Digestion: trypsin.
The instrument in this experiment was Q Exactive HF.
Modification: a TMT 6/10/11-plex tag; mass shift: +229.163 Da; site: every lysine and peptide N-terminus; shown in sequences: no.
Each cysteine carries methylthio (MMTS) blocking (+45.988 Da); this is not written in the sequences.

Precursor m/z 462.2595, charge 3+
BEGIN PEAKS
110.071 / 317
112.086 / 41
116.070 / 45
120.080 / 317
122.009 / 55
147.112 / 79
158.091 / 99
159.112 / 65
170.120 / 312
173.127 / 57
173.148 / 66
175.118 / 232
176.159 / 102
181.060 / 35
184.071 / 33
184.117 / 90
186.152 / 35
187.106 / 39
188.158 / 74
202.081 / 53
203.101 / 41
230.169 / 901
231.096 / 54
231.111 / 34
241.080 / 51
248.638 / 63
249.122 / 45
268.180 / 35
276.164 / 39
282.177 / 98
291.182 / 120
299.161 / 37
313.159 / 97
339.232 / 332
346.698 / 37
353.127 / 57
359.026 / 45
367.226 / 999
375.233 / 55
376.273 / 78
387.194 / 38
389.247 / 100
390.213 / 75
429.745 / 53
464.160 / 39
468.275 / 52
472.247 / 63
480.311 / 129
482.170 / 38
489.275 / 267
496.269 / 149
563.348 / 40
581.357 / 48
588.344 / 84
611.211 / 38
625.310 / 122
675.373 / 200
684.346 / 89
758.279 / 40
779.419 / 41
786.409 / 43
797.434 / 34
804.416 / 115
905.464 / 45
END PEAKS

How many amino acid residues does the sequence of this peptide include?
A total of 10 residues.

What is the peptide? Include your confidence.
HITESVNSIR
Match confidence: 0.99

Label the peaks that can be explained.
imm H 110.071, imm R-NH3 112.086, y1-NH3 158.091, int SV-CO 159.112, y1 175.118, int NS-H2O 184.071, b1(2+) 184.117, int SV 187.106, int NS 202.081, int TE-CO 203.101, whole tag 230.169, int TE 231.096, b3-H2O(2+) 282.177, b3(2+) 291.182, a1 339.232, b4-H2O(2+) 346.698, b1 367.226, y3 375.233, b5-H2O(2+) 390.213, y4-NH3 472.247, b2 480.311, y4 489.275, b3-H2O 563.348, b3 581.357, y5 588.344, y6 675.373, b5-H2O 779.419, y7-H2O 786.409, b5 797.434, y7 804.416, y8 905.464

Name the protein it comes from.
1-phosphatidylinositol 4,5-bisphosphate phosphodiesterase beta-3 (Plcb3, P51432, Mus musculus), residues 1128 to 1137; number of other genes with the same peptide: 1.

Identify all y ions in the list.
y1, y3, y4, y5, y6, y7 and y8.